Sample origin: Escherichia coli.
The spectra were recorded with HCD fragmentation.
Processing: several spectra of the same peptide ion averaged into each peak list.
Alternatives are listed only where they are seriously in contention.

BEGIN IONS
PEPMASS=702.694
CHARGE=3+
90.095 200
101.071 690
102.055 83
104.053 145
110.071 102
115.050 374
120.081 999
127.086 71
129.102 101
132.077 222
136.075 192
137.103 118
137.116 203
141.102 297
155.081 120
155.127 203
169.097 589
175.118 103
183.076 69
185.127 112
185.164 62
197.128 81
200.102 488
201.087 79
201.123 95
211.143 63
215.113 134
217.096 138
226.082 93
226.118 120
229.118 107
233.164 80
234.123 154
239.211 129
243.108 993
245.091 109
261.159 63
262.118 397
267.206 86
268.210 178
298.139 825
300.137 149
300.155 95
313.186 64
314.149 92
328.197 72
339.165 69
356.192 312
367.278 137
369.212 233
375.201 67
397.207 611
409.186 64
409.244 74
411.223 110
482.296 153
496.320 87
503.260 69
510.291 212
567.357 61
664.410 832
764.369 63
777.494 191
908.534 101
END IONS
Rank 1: [Carbamyl]-AQIFNFSSGPAMLPAEVLK[Carbamyl] (high, 90%)
Molecular formula: C95H148N24O28S
Share of listed intensity explained: 47%
Cleavages seen: 5 of 18
Species: Escherichia coli
Stretches of unproven order: N5-F6, S7-K19
Assignments: 115.050 -> b1 +[Carbamyl]-A | 243.108 -> b2 +Q | 356.192 -> b3 +I | 503.260 -> b4 +F | 764.369 -> b6 +NF | 226.082 -> b2-NH3 | 339.165 -> b3-NH3 | 215.113 -> a2 | 328.197 -> a3 | 226.118 -> internal-GPA | 298.139 -> internal-PAE | 300.137 -> internal-PAM | 300.155 -> internal-AEV | 375.201 -> internal-IFN | 397.207 -> internal-PAEV | 409.186 -> internal-FNF | 411.223 -> internal-LPAE | 510.291 -> internal-PAEVL | 101.071 -> imm. Q | 102.055 -> imm. E | 104.053 -> imm. M | 120.081 -> imm. F